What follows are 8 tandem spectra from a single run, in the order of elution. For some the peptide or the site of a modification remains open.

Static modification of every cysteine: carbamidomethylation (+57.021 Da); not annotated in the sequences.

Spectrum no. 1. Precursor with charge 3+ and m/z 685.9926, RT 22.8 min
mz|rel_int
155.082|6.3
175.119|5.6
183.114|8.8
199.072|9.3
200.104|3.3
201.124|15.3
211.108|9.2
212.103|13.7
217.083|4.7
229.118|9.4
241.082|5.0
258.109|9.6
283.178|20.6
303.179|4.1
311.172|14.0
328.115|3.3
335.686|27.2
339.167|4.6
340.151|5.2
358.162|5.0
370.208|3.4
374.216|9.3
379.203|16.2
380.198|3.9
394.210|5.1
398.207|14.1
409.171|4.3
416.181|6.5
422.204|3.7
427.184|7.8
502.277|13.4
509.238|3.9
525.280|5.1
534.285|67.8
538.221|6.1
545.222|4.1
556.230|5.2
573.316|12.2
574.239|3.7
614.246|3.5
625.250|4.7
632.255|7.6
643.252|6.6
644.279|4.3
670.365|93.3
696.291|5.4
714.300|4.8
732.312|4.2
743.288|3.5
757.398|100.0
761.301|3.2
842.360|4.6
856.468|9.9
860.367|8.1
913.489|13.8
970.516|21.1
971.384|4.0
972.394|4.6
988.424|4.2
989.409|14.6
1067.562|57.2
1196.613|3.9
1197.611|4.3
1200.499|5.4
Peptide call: EVQSESAQEPGGVSPAEAQR
How sure: 85%
Competing matches: anything else 15%
Backbone bonds with an ion: 5 of 19 | Taxon: Homo sapiens | Order not fixed by the main ion series: E1-V2, Q3-E9, P10-E17
Assigned peaks:
* 175.12 = y1
* 201.12 = a2
* 211.11 = b2-H2O
* 229.12 = b2
* 303.18 = y2
* 339.17 = b3-H2O
* 340.15 = b3-NH3
* 374.22 = y3
* 427.18 = b4-NH3
* 556.23 = b5-NH3
* 714.30 = b7-NH3
* 842.36 = b8-NH3
* 988.42 = b9

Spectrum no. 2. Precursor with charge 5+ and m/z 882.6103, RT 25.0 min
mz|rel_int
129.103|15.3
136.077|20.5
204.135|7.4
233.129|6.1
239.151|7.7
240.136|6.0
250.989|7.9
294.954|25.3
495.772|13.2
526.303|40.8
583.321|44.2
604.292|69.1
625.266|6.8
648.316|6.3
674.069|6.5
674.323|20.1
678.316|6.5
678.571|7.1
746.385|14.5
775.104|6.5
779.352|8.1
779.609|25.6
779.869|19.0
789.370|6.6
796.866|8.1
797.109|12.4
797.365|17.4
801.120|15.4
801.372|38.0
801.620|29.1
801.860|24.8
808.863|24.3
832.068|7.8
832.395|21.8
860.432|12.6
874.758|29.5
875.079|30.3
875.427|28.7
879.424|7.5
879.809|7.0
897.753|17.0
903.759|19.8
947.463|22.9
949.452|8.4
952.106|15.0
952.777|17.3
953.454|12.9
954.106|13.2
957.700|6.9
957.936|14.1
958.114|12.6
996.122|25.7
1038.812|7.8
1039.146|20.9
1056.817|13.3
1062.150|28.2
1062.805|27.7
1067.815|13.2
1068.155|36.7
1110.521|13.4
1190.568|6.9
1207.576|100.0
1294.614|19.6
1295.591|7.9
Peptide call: KQPHGGQQKPSYGSGYQSHQGQQQSYNQSPYSNYGPPQGK with an M+1 precursor
How sure: 60%
Competing matches: anything else 40%
Assigned peaks:
* 129.10 = y1-H2O
* 136.08 = imm. Y
* 204.14 = y2
* 239.15 = b2-H2O
* 240.14 = b2-NH3
* 526.30 = y5
* 583.32 = y6
* 604.29 = y11^2
* 625.27 = internal PYSNY
* 746.39 = y7
* 789.37 = b22^3
* 832.07 = b23^3
* 832.40 = b23^3+i
* 860.43 = y8
* 874.76 = b24^3
* 903.76 = b25^3
* 947.46 = y9
* 949.45 = b18-H2O^2
* 957.94 = y17^2
* 958.11 = b26^3
* 996.12 = b27^3
* 1038.81 = b28^3
* 1039.15 = b28^3+i
* 1067.82 = b29^3
* 1068.16 = b29^3+i
* 1110.52 = y10
* 1190.57 = y11-NH3
* 1207.58 = y11
* 1294.61 = y12

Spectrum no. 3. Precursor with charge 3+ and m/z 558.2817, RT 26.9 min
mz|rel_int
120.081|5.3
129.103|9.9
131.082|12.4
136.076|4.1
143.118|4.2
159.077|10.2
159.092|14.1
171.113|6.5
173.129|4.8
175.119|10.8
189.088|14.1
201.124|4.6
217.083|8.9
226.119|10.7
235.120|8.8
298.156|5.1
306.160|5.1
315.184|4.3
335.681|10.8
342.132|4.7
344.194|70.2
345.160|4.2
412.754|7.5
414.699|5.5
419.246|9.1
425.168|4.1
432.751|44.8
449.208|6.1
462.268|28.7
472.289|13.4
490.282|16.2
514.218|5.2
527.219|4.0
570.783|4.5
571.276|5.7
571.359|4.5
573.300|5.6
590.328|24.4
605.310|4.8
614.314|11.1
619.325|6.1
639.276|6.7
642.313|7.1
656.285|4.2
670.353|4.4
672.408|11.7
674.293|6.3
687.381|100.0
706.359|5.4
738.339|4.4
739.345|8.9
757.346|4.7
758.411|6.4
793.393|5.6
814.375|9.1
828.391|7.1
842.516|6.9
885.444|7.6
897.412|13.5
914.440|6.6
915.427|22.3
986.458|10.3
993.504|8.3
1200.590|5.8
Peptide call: SAWKPDETAPQSSLR
How sure: 99%
Backbone bonds with an ion: 9 of 14 | Taxon: Homo sapiens | Order not fixed by the main ion series: S1-A2, P5-E7, S12-L14
Assigned peaks:
* 131.08 = a2
* 159.08 = b2
* 159.09 = imm. W
* 173.13 = internal SL-CO
* 175.12 = y1
* 201.12 = internal SL
* 226.12 = internal PQ
* 315.18 = internal WK
* 335.68 = y6-NH3^2
* 342.13 = internal PDE
* 344.19 = y6^2
* 345.16 = b3
* 449.21 = b8-H2O^2
* 462.27 = y4
* 514.22 = internal PDETA
* 573.30 = y5-NH3
* 590.33 = y5
* 670.35 = y6-NH3
* 687.38 = y6
* 758.41 = y7
* 814.38 = b7
* 897.41 = b8-H2O
* 915.43 = b8
* 986.46 = b9
* 1200.59 = y11

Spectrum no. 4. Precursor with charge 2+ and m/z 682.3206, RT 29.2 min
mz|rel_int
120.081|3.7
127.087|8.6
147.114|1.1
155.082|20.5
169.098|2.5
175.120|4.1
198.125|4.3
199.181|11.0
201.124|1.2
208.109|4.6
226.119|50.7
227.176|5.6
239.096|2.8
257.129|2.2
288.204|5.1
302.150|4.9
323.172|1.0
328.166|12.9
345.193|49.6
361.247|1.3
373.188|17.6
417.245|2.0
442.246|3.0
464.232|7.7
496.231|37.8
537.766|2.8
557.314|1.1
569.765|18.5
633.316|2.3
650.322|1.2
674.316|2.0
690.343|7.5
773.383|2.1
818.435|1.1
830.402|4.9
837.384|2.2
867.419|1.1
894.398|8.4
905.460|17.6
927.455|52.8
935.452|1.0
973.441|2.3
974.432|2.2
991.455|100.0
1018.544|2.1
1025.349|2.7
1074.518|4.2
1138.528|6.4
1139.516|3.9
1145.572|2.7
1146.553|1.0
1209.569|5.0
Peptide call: GPAFPGM(ox)GSEELR
How sure: 99%
Backbone bonds with an ion: 10 of 12 | Taxon: Homo sapiens | Order not fixed by the main ion series: G1-P2, S9-E10
Assigned peaks:
* 120.08 = imm. F
* 127.09 = a2
* 155.08 = b2
* 169.10 = internal PA
* 175.12 = y1
* 198.13 = a3
* 208.11 = b3-H2O
* 226.12 = b3
* 288.20 = y2
* 302.15 = internal FPG
* 345.19 = a4
* 373.19 = b4
* 417.25 = y3
* 464.23 = y9-CH4SO^2
* 496.23 = y9^2
* 537.77 = y10-CH4SO^2
* 569.77 = y10^2
* 633.32 = y5
* 650.32 = p-CH4SO^2
* 690.34 = y6
* 773.38 = y7-CH4SO
* 830.40 = y8-CH4SO
* 837.38 = y7
* 894.40 = y8
* 927.46 = y9-CH4SO
* 973.44 = y9-H2O
* 974.43 = y9-NH3
* 991.46 = y9
* 1074.52 = y10-CH4SO
* 1138.53 = y10
* 1209.57 = y11

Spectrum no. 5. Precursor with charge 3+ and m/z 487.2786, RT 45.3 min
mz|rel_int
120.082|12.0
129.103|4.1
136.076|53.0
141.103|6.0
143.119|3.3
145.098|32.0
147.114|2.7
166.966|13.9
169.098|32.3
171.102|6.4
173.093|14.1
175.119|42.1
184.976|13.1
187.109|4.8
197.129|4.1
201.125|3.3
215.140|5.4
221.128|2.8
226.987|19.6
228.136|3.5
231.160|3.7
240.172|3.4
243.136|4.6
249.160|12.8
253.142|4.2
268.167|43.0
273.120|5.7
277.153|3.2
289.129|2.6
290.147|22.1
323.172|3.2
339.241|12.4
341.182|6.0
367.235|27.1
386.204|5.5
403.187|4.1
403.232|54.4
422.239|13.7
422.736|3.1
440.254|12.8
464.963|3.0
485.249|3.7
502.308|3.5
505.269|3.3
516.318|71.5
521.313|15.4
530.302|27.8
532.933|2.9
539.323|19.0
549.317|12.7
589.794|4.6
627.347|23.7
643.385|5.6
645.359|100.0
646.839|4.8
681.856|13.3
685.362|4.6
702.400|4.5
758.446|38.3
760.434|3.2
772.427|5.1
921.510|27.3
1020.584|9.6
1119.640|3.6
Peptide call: TAPAVVYIEILDR
How sure: 99%
Backbone bonds with an ion: 10 of 12 | Taxon: Homo sapiens | Order not fixed by the main ion series: T1-A2, P3-A4
Assigned peaks:
* 136.08 = imm. Y
* 141.10 = internal AP-CO
* 145.10 = a2
* 169.10 = internal AP
* 173.09 = b2
* 175.12 = y1
* 215.14 = internal IE-CO
* 243.14 = internal IE
* 268.17 = internal PAV
* 273.12 = y2-NH3
* 290.15 = y2
* 323.17 = b4-H2O
* 341.18 = b4
* 367.24 = internal PAVV
* 386.20 = y3-NH3
* 403.23 = y3
* 422.24 = b5-H2O
* 440.25 = b5
* 505.27 = internal VYIE
* 516.32 = y4
* 521.31 = b6-H2O
* 530.30 = internal PAVVY
* 539.32 = b6
* 627.35 = y5-H2O
* 643.39 = internal PAVVYI
* 645.36 = y5
* 758.45 = y6
* 921.51 = y7
* 1020.58 = y8
* 1119.64 = y9

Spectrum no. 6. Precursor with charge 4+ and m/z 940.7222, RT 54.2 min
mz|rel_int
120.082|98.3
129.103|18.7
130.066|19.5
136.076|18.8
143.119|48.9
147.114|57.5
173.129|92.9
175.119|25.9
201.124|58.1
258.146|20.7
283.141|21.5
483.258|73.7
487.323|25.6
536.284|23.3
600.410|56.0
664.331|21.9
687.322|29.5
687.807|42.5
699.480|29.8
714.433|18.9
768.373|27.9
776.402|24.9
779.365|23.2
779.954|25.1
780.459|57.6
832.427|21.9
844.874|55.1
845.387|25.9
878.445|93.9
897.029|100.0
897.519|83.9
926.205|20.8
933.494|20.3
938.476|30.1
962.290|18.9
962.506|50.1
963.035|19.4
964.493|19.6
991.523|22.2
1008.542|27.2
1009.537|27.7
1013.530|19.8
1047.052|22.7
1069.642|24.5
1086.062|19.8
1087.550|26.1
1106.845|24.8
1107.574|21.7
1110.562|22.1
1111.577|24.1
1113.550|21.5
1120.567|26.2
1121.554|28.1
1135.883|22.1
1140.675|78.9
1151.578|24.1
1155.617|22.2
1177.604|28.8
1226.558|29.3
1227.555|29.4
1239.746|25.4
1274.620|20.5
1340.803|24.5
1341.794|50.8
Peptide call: APISNPGMSEAGNFGGNSFMPAN(deam)GLTVAQNQVLNLIK
How sure: 85%
Competing matches: anything else 15%
Backbone bonds with an ion: 13 of 36 | Taxon: Homo sapiens | Order not fixed by the main ion series: A1-N5, P6-M8, S9-N13, F14-F19, P21-L25, Q29-Q31, N34-I36
Assigned peaks:
* 120.08 = imm. F
* 129.10 = y1-H2O
* 147.11 = y1
* 483.26 = b5
* 487.32 = y4
* 600.41 = y5
* 699.48 = y6
* 768.37 = b8
* 897.52 = y17^2
* 963.04 = y18^2
* 1069.64 = y9
* 1140.68 = y10
* 1226.56 = b13
* 1227.56 = b13+i
* 1239.75 = y11
* 1340.80 = y12

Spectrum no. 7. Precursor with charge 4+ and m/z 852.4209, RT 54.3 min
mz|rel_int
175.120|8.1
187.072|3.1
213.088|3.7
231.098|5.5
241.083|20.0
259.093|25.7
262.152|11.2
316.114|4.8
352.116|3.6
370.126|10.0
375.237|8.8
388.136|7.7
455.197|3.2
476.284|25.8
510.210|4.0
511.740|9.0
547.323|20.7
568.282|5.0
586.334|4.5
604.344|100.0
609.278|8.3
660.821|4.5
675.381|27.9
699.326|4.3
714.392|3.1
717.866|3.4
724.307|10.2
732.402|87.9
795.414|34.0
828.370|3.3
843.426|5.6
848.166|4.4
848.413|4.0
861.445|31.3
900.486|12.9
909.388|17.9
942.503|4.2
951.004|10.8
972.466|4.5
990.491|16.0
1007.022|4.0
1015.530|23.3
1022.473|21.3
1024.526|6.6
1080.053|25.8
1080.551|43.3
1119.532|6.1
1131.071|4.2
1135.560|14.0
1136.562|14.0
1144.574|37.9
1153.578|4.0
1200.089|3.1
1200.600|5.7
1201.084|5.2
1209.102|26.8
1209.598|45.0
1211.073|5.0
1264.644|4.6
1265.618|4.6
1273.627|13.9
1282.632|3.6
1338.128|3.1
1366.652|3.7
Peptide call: AWDHVDGQILGQLRPLTEEEEEEGAGATLSR
How sure: 99%
Backbone bonds with an ion: 23 of 30 | Taxon: Homo sapiens | Order not fixed by the main ion series: A1-H4, G7-Q8, G11-Q12, L13-R14, P15-L16
Assigned peaks:
* 175.12 = y1
* 187.07 = internal EG
* 213.09 = internal TE-H2O
* 231.10 = internal TE
* 241.08 = internal EE-H2O
* 259.09 = internal EE
* 262.15 = y2
* 316.11 = internal EEG
* 370.13 = internal EEE-H2O
* 375.24 = y3
* 388.14 = internal EEE
* 455.20 = b8^2
* 476.28 = y4
* 510.21 = b4
* 511.74 = b9^2
* 547.32 = y5
* 568.28 = b10^2
* 586.33 = y6-H2O
* 604.34 = y6
* 609.28 = b5
* 660.82 = b12^2
* 675.38 = y7
* 699.33 = internal PLTEEE
* 714.39 = y8-H2O
* 724.31 = b6
* 732.40 = y8
* 795.41 = b14^2
* 848.17 = p-NH3^4
* 848.41 = p-NH3^4+i
* 861.45 = y9
* 900.49 = b16^2
* 909.39 = b8
* 942.50 = b17-NH3^2
* 951.00 = b17^2
* 990.49 = y10
* 1007.02 = b18-NH3^2
* 1015.53 = b18^2
* 1022.47 = b9
* 1080.05 = b19^2
* 1080.55 = b19^2+i
* 1119.53 = y11
* 1135.56 = b10
* 1136.56 = y21^2
* 1144.57 = b20^2
* 1200.09 = b21-H2O^2
* 1200.60 = b21-H2O^2+i
* 1209.10 = b21^2
* 1209.60 = b21^2+i
* 1273.63 = b22^2
* 1338.13 = b23^2
* 1366.65 = b24^2

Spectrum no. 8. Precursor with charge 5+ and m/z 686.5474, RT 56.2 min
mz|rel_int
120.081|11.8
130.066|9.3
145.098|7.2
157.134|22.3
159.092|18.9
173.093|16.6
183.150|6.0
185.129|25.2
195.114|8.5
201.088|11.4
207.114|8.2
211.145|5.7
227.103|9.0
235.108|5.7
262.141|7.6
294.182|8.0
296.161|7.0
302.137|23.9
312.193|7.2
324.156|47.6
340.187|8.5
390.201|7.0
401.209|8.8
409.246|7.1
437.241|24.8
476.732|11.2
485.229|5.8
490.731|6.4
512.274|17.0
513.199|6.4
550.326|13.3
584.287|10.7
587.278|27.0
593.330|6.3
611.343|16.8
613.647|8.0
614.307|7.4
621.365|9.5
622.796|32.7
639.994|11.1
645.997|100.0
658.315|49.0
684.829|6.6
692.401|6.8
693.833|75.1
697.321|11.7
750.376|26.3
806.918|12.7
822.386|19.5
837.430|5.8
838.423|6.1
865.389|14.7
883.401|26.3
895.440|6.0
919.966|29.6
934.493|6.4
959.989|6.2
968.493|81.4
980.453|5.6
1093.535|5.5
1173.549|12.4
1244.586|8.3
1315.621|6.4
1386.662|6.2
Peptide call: LASFYDWPLTAEVPPELLAAAGFFHTGHQDK
How sure: 99%
Backbone bonds with an ion: 18 of 30 | Taxon: Homo sapiens | Order not fixed by the main ion series: L1-A2, S3-D6, T10-V13, P15-E16, G22-F23, H25-T26, G27-H28, D30-K31
Assigned peaks:
* 120.08 = imm. F
* 145.10 = internal TA-CO
* 157.13 = a2
* 159.09 = imm. W
* 173.09 = internal TA
* 183.15 = internal PL-CO
* 185.13 = b2
* 195.11 = internal PP
* 201.09 = internal AE
* 207.11 = internal SF-CO
* 211.15 = internal PL
* 227.10 = internal PE
* 235.11 = internal SF
* 262.14 = y2
* 294.18 = internal VPP
* 302.14 = internal TAE
* 312.19 = internal PLT
* 324.16 = internal PPE
* 340.19 = internal PEL
* 390.20 = y3
* 437.24 = internal PPEL
* 485.23 = y8^2
* 512.27 = internal PLTAE
* 513.20 = internal SFYD
* 550.33 = internal PPELL
* 584.29 = y5
* 587.28 = y10^2
* 611.34 = internal PLTAEV
* 613.65 = y17^3
* 621.37 = internal PPELLA
* 622.80 = y11^2
* 646.00 = y18^3
* 658.32 = y12^2
* 684.83 = y13-H2O^2
* 693.83 = y13^2
* 697.32 = b6
* 750.38 = y14^2
* 806.92 = y15^2
* 822.39 = y7
* 865.39 = b7-H2O
* 883.40 = b7
* 919.97 = y17^2
* 968.49 = y18^2
* 980.45 = b8
* 1093.54 = b9
* 1173.55 = y10
* 1244.59 = y11
* 1315.62 = y12
* 1386.66 = y13

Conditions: The sample is from Homo sapiens. Digestion was done with trypsin. Method used for fragmentation: HCD.